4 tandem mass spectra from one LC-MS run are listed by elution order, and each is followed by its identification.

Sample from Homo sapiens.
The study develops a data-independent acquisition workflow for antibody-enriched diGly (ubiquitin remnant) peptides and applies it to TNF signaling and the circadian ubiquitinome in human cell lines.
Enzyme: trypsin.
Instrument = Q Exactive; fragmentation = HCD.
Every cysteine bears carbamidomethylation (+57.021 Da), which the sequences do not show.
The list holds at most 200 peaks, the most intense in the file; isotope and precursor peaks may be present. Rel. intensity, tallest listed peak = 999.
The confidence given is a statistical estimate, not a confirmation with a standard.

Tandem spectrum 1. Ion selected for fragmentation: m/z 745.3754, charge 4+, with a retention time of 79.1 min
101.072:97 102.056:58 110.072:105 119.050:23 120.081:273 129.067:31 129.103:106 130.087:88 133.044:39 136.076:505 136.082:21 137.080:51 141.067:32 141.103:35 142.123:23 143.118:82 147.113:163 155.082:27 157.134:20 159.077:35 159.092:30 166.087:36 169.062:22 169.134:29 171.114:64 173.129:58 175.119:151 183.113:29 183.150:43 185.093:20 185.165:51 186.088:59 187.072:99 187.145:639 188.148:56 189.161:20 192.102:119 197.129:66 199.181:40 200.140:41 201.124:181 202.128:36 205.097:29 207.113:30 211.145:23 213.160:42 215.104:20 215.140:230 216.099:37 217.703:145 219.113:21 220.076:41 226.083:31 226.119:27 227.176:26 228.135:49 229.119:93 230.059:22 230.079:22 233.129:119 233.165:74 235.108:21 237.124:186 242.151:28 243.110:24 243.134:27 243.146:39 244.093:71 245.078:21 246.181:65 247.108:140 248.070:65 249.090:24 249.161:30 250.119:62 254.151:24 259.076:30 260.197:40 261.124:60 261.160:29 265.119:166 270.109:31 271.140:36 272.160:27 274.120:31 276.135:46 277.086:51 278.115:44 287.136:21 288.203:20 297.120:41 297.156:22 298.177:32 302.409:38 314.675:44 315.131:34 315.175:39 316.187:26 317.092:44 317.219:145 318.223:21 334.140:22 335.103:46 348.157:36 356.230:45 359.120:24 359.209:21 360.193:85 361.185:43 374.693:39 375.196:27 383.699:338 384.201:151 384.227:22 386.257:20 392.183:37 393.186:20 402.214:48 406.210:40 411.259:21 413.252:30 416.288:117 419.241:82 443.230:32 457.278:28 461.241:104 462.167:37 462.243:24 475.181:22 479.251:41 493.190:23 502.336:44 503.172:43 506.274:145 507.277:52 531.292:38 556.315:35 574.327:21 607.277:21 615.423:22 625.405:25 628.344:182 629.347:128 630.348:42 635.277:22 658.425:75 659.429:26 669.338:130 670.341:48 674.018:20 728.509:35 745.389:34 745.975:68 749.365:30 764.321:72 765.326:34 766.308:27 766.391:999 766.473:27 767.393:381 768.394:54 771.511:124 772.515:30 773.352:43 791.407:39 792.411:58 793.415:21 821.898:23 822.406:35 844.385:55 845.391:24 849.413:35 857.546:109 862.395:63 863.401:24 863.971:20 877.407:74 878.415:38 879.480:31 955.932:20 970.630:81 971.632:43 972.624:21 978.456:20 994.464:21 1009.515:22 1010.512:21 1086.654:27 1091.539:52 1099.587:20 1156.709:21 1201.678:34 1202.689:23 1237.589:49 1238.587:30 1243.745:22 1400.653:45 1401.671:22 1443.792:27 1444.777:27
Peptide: TLGEGEFGAVM[Oxidation]EGQLNQDDSILK[GG]VAVK
Assignment confidence: very likely
Fragment matches:
m/z 147.113: y1 +K
m/z 246.181: y2 +V
m/z 317.219: y3 +A
m/z 416.288: y4 +V
m/z 658.425: y5 +K[GG]
m/z 771.511: y6 +L
m/z 386.257: y6^2
m/z 1086.654: y9 +DSI
m/z 1201.678: y10 +D
m/z 1443.792: y12 +NQ
m/z 1009.515: y17^2
m/z 215.140: b2 +TL
m/z 272.160: b3 +G
m/z 862.395: b9
m/z 129.103: y1-H2O
m/z 130.087: y1-NH3
m/z 197.129: b2-H2O
m/z 254.151: b3-H2O
m/z 773.352: b8-H2O
m/z 844.385: b9-H2O
m/z 187.145: a2
m/z 226.083: int. GEG-H2O
m/z 228.135: int. GAV
m/z 244.093: int. GEG
m/z 276.135: int. FGA
m/z 297.120: int. EGQ-H2O
m/z 315.131: int. EGQ
m/z 334.140: int. GEF
m/z 359.120: int. QDD
m/z 413.252: int. K[GG]VA
m/z 462.167: int. M[Oxidation]EGQ
m/z 101.072: imm(Q)
m/z 102.056: imm(E)
m/z 120.081: imm(F)
m/z 188.148: a2 13C
m/z 318.223: y3 13C
m/z 659.429: y5 13C
m/z 772.515: y6 13C
m/z 845.391: b9-H2O 13C
m/z 863.401: b9 13C
m/z 1202.689: y10 13C
Looks chimeric with: DLYANTVLSGGTTM[Oxidation]YPGIADR, charge 3, m/z 744.36; its peaks: y1 175.119, b2 229.119, y3 361.185, b3 392.183, y5 531.292, y6 628.344, y7 791.407, b11 1091.539

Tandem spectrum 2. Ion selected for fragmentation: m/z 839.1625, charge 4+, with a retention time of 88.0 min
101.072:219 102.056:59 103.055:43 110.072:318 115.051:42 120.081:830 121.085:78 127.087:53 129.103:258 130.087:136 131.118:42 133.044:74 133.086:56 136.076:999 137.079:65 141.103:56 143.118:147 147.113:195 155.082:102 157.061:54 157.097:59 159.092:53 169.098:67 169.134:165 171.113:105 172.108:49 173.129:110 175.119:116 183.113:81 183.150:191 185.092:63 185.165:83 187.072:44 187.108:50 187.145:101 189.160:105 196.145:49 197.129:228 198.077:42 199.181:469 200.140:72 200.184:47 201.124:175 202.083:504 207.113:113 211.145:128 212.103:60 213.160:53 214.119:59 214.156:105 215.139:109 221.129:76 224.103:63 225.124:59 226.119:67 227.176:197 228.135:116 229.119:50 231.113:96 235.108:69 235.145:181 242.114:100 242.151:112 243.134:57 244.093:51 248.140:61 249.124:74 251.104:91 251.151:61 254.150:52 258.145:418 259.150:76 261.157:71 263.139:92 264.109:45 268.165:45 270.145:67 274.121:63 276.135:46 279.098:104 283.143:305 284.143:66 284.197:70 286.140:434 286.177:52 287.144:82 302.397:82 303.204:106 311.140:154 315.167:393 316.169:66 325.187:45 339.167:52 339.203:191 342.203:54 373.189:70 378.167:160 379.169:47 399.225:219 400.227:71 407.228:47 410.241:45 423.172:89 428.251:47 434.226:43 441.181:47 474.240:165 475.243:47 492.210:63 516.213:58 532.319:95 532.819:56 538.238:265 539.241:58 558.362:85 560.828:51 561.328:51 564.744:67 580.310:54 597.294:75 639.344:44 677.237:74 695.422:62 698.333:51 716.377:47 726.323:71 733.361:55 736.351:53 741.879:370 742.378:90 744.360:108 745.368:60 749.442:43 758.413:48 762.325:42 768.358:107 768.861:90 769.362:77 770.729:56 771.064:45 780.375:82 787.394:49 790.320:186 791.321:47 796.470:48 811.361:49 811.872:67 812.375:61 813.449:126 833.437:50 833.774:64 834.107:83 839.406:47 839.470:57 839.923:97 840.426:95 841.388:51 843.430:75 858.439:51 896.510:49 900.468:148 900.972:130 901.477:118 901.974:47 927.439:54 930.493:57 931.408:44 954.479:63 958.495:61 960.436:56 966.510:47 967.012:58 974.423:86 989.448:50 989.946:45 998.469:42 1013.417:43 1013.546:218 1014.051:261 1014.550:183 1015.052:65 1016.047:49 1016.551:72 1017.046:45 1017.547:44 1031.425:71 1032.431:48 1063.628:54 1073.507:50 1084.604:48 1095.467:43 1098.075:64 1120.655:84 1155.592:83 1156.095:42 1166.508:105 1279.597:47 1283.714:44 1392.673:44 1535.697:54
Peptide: SNLLTQDNGILTFSNLSPGQYYFK[GG]PM[Oxidation]M[Oxidation]K
Assignment confidence: very likely
Fragment matches:
m/z 147.113: y1 +K
m/z 441.181: y3 +M[Oxidation]M[Oxidation]
m/z 538.238: y4 +P
m/z 780.375: y5 +K[GG]
m/z 927.439: y6 +F
m/z 1535.697: y11
m/z 768.358: y11^2
m/z 811.872: y12^2 +S
m/z 202.083: b2 +SN
m/z 315.167: b3 +L
m/z 428.251: b4 +L
m/z 129.103: y1-H2O
m/z 130.087: y1-NH3
m/z 423.172: y3-H2O
m/z 474.240: y4-CH4SO
m/z 716.377: y5-CH4SO
m/z 960.436: y15-NH3^2
m/z 410.241: b4-H2O
m/z 639.344: b6-H2O
m/z 224.103: int. SPG-H2O
m/z 242.114: int. SPG
m/z 284.197: int. GIL
m/z 101.072: imm(Q)
m/z 120.081: imm(F)
m/z 136.076: imm(Y)
m/z 121.085: imm(F) 13C
m/z 137.079: imm(Y) 13C
m/z 316.169: b3 13C
m/z 475.243: y4-CH4SO 13C
m/z 539.241: y4 13C
m/z 768.861: y11^2 13C
m/z 769.362: y11^2 13C2
m/z 812.375: y12^2 13C

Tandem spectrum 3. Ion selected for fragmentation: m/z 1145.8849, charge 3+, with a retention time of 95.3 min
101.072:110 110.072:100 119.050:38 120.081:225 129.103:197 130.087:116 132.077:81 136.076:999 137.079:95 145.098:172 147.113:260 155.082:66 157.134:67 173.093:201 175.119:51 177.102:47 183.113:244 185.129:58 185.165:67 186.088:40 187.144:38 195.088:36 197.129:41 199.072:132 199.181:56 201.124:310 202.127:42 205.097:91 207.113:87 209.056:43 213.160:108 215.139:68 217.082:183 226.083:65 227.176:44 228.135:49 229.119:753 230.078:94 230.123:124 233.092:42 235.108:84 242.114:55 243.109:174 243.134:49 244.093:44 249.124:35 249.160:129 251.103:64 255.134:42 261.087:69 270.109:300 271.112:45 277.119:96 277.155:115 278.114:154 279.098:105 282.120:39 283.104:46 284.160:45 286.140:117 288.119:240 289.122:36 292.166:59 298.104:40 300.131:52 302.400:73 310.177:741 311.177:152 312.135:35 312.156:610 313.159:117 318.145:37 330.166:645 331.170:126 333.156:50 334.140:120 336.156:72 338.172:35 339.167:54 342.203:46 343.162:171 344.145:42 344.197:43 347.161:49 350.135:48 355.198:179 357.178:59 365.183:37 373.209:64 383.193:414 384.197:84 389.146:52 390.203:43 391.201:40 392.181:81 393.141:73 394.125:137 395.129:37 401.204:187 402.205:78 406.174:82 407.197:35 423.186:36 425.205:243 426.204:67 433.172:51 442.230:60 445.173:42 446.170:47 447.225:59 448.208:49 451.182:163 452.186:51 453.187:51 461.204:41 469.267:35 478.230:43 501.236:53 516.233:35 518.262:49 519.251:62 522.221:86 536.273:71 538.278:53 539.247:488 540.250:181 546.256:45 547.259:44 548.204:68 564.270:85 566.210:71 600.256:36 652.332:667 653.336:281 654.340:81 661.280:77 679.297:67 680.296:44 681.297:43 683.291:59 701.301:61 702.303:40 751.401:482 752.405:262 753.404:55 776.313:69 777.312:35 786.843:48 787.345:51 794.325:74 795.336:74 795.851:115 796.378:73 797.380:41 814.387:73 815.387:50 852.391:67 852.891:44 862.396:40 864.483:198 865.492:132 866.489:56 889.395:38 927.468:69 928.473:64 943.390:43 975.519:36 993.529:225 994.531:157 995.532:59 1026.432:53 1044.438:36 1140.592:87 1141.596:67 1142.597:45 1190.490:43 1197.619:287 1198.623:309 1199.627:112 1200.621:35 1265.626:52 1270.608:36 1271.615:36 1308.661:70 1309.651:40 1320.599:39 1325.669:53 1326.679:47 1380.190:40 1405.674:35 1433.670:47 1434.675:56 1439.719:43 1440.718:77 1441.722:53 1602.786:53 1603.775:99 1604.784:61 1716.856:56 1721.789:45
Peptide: LDTAYDDLGNSGHFTIIYNQGFEIVLNDYK
Assignment confidence: near certain
Fragment matches:
m/z 147.113: y1 +K
m/z 310.177: y2 +Y
m/z 425.205: y3 +D
m/z 539.247: y4 +N
m/z 652.332: y5 +L
m/z 751.401: y6 +V
m/z 864.483: y7 +I
m/z 993.529: y8 +E
m/z 1140.592: y9 +F
m/z 1197.619: y10 +G
m/z 1325.669: y11 +Q
m/z 1439.719: y12 +N
m/z 1602.786: y13 +Y
m/z 229.119: b2 +LD
m/z 330.166: b3 +T
m/z 401.204: b4 +A
m/z 564.270: b5 +Y
m/z 679.297: b6 +D
m/z 794.325: b7 +D
m/z 129.103: y1-H2O
m/z 130.087: y1-NH3
m/z 292.166: y2-H2O
m/z 407.197: y3-H2O
m/z 522.221: y4-NH3
m/z 975.519: y8-H2O
m/z 1308.661: y11-NH3
m/z 312.156: b3-H2O
m/z 383.193: b4-H2O
m/z 546.256: b5-H2O
m/z 661.280: b6-H2O
m/z 776.313: b7-H2O
m/z 889.395: b8-H2O
m/z 852.391: b16-NH3^2
m/z 201.124: a2
m/z 373.209: a4
m/z 536.273: a5
m/z 145.098: int. TA-CO
m/z 155.082: int. TA-H2O
m/z 173.093: int. TA
m/z 177.102: int. GF-CO
m/z 185.165: int. IV-CO
m/z 186.088: int. QG
m/z 187.144: int. TI-CO
m/z 195.088: int. GH
m/z 197.129: int. TI-H2O
m/z 199.072: int. DT-H2O
m/z 199.181: int. II-CO
m/z 205.097: int. GF
m/z 207.113: int. AY-CO
m/z 213.160: int. IV
m/z 215.139: int. TI
m/z 217.082: int. DT
m/z 227.176: int. II
m/z 228.135: int. LN
m/z 230.078: int. ND
m/z 235.108: int. AY
m/z 243.109: int. NQ
m/z 243.134: int. EI
m/z 249.124: int. FT
m/z 249.160: int. IY-CO
m/z 251.103: int. YD-CO
m/z 270.109: int. DTA-H2O
m/z 277.119: int. FE
m/z 277.155: int. IY
m/z 278.114: int. YN
m/z 279.098: int. YD
m/z 282.120: int. SGH
m/z 286.140: int. DLG
m/z 288.119: int. DTA
m/z 300.131: int. NQG
m/z 318.145: int. TAY-H2O
m/z 333.156: int. QGF
m/z 334.140: int. GFE
m/z 336.156: int. TAY
m/z 342.203: int. EIV
m/z 343.162: int. LND
m/z 344.145: int. DDL
m/z 350.135: int. AYD
m/z 390.203: int. FEI
m/z 391.201: int. IYN
m/z 393.141: int. NDY
m/z 394.125: int. YDD
m/z 406.174: int. YNQ
m/z 442.230: int. VLND
m/z 447.225: int. GFEI
m/z 451.182: int. DTAY
m/z 101.072: imm(Q)
m/z 110.072: imm(H)
m/z 120.081: imm(F)
m/z 136.076: imm(Y)
m/z 137.079: imm(Y) 13C
m/z 202.127: a2 13C
m/z 230.123: b2 13C
m/z 271.112: int. DTA-H2O 13C
m/z 289.122: int. DTA 13C
m/z 311.177: y2 13C
m/z 313.159: b3-H2O 13C
m/z 331.170: b3 13C
m/z 384.197: b4-H2O 13C
m/z 395.129: int. YDD 13C
m/z 402.205: b4 13C
m/z 426.204: y3 13C
m/z 452.186: int. DTAY 13C
m/z 540.250: y4 13C
m/z 653.336: y5 13C
m/z 654.340: y5 13C2
m/z 680.296: b6 13C
m/z 752.405: y6 13C
m/z 753.404: y6 13C2
m/z 777.312: b7-H2O 13C
m/z 852.891: b16-NH3^2 13C
m/z 865.492: y7 13C
m/z 866.489: y7 13C2
m/z 994.531: y8 13C
m/z 995.532: y8 13C2
m/z 1141.596: y9 13C
m/z 1142.597: y9 13C2
m/z 1198.623: y10 13C
m/z 1199.627: y10 13C2
m/z 1200.621: y10 13C3
m/z 1326.679: y11 13C

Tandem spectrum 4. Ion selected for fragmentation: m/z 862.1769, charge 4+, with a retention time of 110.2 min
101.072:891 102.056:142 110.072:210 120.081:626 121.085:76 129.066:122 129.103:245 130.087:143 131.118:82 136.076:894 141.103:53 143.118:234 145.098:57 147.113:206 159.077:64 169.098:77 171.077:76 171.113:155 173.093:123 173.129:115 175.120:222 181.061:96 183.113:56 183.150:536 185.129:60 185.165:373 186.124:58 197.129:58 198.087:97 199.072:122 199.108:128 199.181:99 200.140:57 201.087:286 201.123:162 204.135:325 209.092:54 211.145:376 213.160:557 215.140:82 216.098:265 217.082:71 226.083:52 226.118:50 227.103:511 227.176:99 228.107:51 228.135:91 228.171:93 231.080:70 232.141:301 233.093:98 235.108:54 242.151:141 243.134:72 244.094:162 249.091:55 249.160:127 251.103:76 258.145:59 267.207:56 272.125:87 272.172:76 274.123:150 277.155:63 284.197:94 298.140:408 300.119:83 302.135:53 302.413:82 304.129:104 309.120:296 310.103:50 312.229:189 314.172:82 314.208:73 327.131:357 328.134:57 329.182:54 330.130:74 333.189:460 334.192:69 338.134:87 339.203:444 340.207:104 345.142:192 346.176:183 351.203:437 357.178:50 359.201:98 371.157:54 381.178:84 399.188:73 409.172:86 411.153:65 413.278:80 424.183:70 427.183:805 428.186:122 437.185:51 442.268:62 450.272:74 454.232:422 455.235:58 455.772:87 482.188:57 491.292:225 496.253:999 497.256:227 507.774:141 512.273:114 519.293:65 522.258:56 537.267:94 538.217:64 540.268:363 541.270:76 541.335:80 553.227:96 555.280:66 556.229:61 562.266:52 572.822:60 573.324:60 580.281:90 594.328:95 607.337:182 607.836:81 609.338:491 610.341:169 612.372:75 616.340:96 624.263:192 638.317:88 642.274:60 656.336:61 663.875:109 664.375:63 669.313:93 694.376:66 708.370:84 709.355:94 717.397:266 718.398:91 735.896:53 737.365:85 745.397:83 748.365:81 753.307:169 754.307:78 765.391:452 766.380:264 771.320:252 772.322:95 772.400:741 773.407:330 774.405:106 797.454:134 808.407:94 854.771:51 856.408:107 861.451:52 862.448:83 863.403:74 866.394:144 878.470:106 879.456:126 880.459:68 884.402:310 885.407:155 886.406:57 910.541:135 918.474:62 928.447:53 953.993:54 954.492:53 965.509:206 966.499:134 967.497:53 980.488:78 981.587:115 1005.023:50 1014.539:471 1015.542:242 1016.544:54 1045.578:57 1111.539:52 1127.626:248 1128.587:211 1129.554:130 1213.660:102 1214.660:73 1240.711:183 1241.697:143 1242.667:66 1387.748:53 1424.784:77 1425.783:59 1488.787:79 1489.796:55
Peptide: ESQPEAEIPLQDTTAEAFTM[Oxidation]LLK[GG]YIYTGR
Assignment confidence: very likely
Fragment matches:
m/z 175.120: y1 +R
m/z 232.141: y2 +G
m/z 333.189: y3 +T
m/z 496.253: y4 +Y
m/z 609.338: y5 +I
m/z 772.400: y6 +Y
m/z 1014.539: y7 +K[GG]
m/z 507.774: y7^2
m/z 1127.626: y8 +L
m/z 1240.711: y9 +L
m/z 1387.748: y10 +M[Oxidation]
m/z 694.376: y10^2
m/z 1488.787: y11 +T
m/z 918.474: y14^2 +EAF
m/z 953.993: y15^2 +A
m/z 854.771: y21^3
m/z 217.082: b2 +ES
m/z 345.142: b3 +Q
m/z 642.274: b6 +PEA
m/z 771.320: b7 +E
m/z 884.402: b8 +I
m/z 735.896: y11-H2O^2
m/z 199.072: b2-H2O
m/z 327.131: b3-H2O
m/z 424.183: b4-H2O
m/z 553.227: b5-H2O
m/z 624.263: b6-H2O
m/z 753.307: b7-H2O
m/z 866.394: b8-H2O
m/z 102.056: a1
m/z 856.408: a8
m/z 272.125: int. AEA
m/z 298.140: int. PEA
m/z 302.135: int. TAE
m/z 314.172: int. AEI
m/z 330.130: int. EAE
m/z 339.203: int. PLQ
m/z 357.178: int. LQD
m/z 427.183: int. PEAE
m/z 454.232: int. PLQD
m/z 519.293: int. LK[GG]Y
m/z 540.268: int. PEAEI
m/z 541.270: int. YIYT
m/z 555.280: int. PLQDT
m/z 101.072: imm(Q)
m/z 120.081: imm(F)
m/z 136.076: imm(Y)
m/z 121.085: imm(F) 13C
m/z 328.134: b3-H2O 13C
m/z 334.192: y3 13C
m/z 340.207: int. PLQ 13C
m/z 428.186: int. PEAE 13C
m/z 455.235: int. PLQD 13C
m/z 497.256: y4 13C
m/z 610.341: y5 13C
m/z 754.307: b7-H2O 13C
m/z 772.322: b7 13C
m/z 773.407: y6 13C
m/z 774.405: y6 13C2
m/z 885.407: b8 13C
m/z 886.406: b8 13C2
m/z 954.492: y15^2 13C
m/z 1015.542: y7 13C
m/z 1016.544: y7 13C2
m/z 1489.796: y11 13C
Looks chimeric with: VLVTGAAGQIAYSLLYSIGNGSVFGK, charge 3, m/z 862.47; its peaks: y1 147.113, y2 204.135, b2 213.160, b3 312.229, y3 351.203, b4 413.278, y4 450.272, b6 541.335, y6 594.328, b7 612.372, y7 708.370, y8 765.391, b9 797.454, y9 878.470, b10 910.541, y10 965.509